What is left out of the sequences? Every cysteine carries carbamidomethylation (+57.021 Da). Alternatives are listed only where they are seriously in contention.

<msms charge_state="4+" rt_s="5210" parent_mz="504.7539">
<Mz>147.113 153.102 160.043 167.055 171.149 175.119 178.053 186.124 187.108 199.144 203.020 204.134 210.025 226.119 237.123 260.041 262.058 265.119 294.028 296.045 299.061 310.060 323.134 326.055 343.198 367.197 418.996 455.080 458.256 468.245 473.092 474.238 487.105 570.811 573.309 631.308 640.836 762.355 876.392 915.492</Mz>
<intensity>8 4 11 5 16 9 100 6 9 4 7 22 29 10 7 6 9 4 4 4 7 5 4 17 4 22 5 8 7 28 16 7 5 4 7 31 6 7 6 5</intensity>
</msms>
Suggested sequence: KMVDVKDVPQNMYTYGK, secure
Formula: C89H142N22O27S2; Theoretical neutral mass: 2014.9856 Da; Precursor error: +0.4 ppm; Share of listed intensity explained: 37%; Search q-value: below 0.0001; Protein: Uncharacterized protein (LtaPh_0700700, A0A640K9E5); Neutral mass: 2014.986 Da; Residues whose order the peaks leave open: K1-D4, K6-V8, P9-Q10
Peak assignments: 147.113 = y1, 204.134 = y2, 367.197 = y3, 468.245 = y4, 631.308 = y5, 762.355 = y6, 876.392 = y7, 474.238 = b4, 573.309 = b5, 915.492 = b8, 458.256 = b8++, 570.811 = b10++, 186.124 = y2-H2O, 187.108 = y2-NH3, 343.198 = int. DVK

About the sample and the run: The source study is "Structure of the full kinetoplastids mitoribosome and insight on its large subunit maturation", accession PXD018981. Species listed for the study: Leishmania tarentolae and Trypanosoma cruzi cruzi. Digestion protease: trypsin. Fragmentation was carried out by HCD, with Q Exactive as the instrument.